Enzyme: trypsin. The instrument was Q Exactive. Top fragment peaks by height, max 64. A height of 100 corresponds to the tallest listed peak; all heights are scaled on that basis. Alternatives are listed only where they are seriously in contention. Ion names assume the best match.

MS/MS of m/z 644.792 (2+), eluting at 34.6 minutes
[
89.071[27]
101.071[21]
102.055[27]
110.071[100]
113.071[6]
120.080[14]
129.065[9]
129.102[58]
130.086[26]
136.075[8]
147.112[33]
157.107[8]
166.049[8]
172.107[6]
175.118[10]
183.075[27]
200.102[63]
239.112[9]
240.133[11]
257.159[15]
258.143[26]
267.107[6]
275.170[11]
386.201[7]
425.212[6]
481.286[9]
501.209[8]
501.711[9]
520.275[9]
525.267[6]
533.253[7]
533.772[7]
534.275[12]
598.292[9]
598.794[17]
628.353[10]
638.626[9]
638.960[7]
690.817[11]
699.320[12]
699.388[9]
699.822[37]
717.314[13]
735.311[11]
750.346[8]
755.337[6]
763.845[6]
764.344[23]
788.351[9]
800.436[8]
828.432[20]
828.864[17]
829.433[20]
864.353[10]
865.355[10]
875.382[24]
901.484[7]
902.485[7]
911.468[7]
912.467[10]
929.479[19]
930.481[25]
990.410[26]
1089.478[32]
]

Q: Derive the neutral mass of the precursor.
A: 1287.569 Da. Working: subtract the proton mass 1.00728 from the m/z, then multiply by 2.

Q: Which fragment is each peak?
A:
175.118  y1+ +R
425.212  y3+ +YS
717.314  y5+ +YE
788.351  y6+ +A
875.382  y7+ +S
990.410  y8+ +D
1089.478  y9+ +V
200.102  b2+ +AQ
157.107  y1-H2O+
183.075  b2-NH3+
172.107  a2+
101.071  immonium Q
102.055  immonium E
136.075  immonium Y

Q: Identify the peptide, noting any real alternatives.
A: AQVDSAYEYSR 0.99
Apparently also in the isolation window: RPLNFAETHESDEEQK (3+), giving y1+ 147.112, y2+ 275.170, b4+ 481.286, y4+ 533.253, b5+ 628.353, b6+ 699.388, y6+ 735.311, b7+ 828.432, y7+ 864.353, b8+ 929.479